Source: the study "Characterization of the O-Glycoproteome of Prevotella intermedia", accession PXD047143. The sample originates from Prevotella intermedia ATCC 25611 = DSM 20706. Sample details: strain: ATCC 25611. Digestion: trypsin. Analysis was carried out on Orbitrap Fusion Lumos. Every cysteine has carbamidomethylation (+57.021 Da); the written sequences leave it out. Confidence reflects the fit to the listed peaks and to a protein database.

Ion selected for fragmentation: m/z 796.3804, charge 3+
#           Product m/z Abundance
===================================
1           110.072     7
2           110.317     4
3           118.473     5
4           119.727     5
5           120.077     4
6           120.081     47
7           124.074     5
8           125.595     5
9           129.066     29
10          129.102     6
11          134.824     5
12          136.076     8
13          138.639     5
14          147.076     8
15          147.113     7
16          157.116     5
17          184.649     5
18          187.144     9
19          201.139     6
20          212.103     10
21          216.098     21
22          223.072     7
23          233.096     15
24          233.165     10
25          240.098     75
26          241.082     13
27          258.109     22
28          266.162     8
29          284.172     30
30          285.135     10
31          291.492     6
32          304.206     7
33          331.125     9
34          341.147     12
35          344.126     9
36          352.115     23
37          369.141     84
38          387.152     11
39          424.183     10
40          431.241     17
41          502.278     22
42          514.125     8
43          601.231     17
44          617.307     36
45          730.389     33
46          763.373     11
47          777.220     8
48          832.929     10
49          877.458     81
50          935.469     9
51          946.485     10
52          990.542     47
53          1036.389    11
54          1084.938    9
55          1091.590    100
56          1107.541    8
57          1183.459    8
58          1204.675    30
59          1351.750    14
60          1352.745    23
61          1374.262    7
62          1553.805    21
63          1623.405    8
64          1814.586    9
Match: EQEMTSQSDFITLFIDAFHK
Conf.: 0.99
Could also be: n/a
Formula: C107H159N25O35S; Calculated mass: 2386.1151 Da; Matched intensity: 75%; Backbone bonds with an ion: 15 of 19; Measured neutral mass: 2386.119 Da; Stretches of unproven order: E1-Q2, T5-Q7, S8-D9
Matched peaks: 1091.590 y9, 369.141 b3-H2O, 877.458 y7, 240.098 b2-H2O, 120.081 immonium F, 990.542 y8, 617.307 y5, 730.389 y6, 1204.675 y10, 284.172 y2, 1352.745 y11 iso1, 502.278 y4, 258.109 b2, 1553.805 y13, 216.098 internal SQ, 431.241 y3, 601.231 b5-H2O, 233.096 internal MT, 1351.750 y11, 241.082 b2-NH3, 1036.389 b9, 387.152 b3, 832.929 y14-NH3²⁺, 285.135 internal FH, 935.469 y16²⁺, 331.125 internal QSD, 1183.459 b10, 266.162 y2-H2O, 110.072 immonium H, 147.113 y1, 129.102 y1-H2O